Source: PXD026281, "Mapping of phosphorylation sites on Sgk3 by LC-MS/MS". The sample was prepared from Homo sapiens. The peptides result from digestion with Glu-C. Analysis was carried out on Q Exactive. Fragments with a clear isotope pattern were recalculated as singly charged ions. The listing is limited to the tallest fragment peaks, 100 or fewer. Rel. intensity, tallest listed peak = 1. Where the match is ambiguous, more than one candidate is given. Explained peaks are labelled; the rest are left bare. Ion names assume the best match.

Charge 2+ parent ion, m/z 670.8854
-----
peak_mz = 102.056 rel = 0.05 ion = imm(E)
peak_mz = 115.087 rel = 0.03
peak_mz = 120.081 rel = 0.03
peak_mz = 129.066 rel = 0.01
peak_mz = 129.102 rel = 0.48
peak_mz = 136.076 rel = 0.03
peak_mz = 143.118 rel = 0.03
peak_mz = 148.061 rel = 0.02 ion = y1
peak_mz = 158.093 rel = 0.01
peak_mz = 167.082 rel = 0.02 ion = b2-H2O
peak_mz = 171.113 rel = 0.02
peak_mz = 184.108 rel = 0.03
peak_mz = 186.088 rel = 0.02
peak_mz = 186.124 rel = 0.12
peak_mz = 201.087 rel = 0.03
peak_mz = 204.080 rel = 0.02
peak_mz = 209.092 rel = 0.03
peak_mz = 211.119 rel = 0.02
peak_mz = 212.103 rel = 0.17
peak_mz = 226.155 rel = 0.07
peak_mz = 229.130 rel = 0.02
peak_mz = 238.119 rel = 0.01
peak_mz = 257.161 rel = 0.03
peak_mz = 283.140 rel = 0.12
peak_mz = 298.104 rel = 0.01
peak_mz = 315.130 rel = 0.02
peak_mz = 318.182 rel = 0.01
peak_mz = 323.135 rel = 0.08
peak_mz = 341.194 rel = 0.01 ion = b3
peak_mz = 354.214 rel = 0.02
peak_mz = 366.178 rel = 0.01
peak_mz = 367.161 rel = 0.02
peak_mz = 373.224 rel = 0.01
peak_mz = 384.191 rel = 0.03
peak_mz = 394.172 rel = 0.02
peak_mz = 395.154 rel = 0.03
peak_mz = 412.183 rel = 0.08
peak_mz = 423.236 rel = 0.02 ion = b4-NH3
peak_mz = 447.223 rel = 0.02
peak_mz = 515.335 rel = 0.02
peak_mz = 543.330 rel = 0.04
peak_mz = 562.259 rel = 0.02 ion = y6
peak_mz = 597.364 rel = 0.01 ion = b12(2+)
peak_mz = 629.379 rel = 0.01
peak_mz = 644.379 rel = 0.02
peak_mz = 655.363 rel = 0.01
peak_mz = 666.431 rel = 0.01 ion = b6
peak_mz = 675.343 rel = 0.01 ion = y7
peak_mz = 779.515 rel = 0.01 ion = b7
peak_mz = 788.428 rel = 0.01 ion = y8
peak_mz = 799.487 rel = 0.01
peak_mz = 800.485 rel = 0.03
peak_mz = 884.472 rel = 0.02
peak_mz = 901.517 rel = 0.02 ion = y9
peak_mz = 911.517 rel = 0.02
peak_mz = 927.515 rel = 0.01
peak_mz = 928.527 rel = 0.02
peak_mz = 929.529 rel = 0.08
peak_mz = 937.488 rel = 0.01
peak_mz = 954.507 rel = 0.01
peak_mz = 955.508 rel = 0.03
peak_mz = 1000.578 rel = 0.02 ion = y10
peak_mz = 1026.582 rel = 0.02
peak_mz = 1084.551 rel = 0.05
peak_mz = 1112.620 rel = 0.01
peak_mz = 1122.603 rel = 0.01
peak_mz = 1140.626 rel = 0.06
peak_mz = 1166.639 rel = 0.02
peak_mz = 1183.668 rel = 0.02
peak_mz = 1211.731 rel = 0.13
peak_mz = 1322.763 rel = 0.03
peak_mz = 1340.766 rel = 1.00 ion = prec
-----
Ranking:
1) (ac)-AARVLIIGSGGRE (0.90)
PTMs: acetylation on the N-terminus | Calculated mass: 1339.7572 Da | Mass error: -0.7 ppm | Matched intensity: 35% | Cleavages seen: 6 of 12 | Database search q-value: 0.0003 | From protein: Trifunctional purine biosynthetic protein adenosine-3 (GART, P22102) | Position in protein: 2-14 | Protein's organism: Homo sapiens